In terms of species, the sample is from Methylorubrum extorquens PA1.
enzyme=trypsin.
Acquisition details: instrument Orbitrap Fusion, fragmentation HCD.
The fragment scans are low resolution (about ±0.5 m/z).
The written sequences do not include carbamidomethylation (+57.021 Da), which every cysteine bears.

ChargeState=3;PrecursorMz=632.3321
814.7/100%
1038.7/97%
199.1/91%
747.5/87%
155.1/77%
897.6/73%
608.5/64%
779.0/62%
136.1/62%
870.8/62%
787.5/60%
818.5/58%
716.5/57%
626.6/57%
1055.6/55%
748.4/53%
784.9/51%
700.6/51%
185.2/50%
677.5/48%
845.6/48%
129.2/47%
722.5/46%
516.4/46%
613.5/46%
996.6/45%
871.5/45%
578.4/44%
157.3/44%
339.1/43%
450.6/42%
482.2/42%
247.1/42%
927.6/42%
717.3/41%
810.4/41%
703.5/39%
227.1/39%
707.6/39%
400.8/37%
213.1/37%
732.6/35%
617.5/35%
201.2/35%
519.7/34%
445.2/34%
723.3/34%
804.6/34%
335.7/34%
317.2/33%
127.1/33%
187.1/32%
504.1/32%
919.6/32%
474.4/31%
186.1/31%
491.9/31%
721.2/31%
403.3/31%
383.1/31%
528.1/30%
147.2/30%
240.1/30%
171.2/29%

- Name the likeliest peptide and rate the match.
  GPIALCEVQGYVYAAKR
ID confidence: confident

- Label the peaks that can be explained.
  y14++	814.7
b2	155.1
y5	608.5
y13++	779.0
Y immonium	136.1
precursor-H2O+++	626.6
y9	1055.6
y12++	722.5
b4	339.1
y8	927.6
y6	707.6
y4	445.2
a2	127.1
y16++	919.6
a3	240.1